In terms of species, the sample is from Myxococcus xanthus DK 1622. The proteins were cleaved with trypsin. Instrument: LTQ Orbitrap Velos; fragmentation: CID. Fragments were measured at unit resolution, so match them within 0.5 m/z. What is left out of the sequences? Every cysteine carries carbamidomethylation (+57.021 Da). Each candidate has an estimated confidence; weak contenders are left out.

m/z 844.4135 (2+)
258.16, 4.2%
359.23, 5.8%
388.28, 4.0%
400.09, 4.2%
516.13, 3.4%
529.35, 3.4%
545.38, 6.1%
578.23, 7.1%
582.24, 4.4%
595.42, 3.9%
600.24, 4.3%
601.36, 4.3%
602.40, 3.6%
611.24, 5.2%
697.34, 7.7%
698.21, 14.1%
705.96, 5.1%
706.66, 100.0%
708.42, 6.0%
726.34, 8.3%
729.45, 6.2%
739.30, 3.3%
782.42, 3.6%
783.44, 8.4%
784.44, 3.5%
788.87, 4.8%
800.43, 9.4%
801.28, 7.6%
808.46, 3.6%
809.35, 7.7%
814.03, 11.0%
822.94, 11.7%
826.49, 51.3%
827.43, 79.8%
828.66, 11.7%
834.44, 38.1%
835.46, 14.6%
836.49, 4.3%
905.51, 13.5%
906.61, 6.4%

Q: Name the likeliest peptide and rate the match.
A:
- LYPNTGHAPHAEQPR, 99%

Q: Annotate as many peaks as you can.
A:
y13^2	706.66
y7	834.44
y8	905.51
b7	783.44
y8 13C	906.61
y5-H2O	582.24
y5	600.24
y3	400.09
b7 13C	784.44
y4	529.35

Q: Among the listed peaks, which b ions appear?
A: b7.

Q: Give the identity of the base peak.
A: The signal at m/z 706.66 corresponds to y13^2, namely the last 13 residues (PNTGHAPHAEQPR), charge 2+.